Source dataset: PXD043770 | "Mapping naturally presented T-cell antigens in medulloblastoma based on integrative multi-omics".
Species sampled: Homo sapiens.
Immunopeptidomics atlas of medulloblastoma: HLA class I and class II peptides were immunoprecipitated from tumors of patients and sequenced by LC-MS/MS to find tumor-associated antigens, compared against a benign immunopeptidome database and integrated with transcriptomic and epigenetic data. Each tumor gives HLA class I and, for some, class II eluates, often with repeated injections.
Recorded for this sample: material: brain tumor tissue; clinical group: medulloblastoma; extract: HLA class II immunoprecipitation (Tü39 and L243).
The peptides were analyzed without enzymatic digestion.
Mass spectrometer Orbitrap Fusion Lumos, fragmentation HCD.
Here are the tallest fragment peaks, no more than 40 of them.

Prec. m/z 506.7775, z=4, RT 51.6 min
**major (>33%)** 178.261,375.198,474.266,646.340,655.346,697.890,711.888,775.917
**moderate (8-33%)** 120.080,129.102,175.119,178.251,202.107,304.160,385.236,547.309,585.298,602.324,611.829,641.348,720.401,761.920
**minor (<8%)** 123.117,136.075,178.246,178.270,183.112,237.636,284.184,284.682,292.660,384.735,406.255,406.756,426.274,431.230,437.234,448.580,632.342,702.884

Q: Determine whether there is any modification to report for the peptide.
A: Yes, record cyclisation to pyroglutamate on the N-terminus.

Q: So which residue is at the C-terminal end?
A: The residue is arginine (R).

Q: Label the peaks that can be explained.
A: y1 at 175.119, y2 at 304.160, y3 at 375.198, y4 at 474.266, y4 2+ at 237.636, y5 at 602.324, b9 2+ at 547.309, b10 2+ at 611.829, b11 2+ at 655.346, b11 3+ at 437.234, b12 2+ at 711.888, b13 2+ at 775.917, y5-NH3 at 585.298, y5-H2O 2+ at 292.660, b11-H2O 2+ at 646.340, b12-H2O 2+ at 702.884

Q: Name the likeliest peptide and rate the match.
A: (-17.03)-QAKLRRELDESLQVAER
Estimated confidence: high

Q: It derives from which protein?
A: Clusterin (CLU, P10909), residues 320 to 336.

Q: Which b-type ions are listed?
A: b9, b10, b11, b12 and b13.

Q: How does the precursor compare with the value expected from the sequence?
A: With a calculated m/z of 506.7775, the error comes to -0.1 ppm.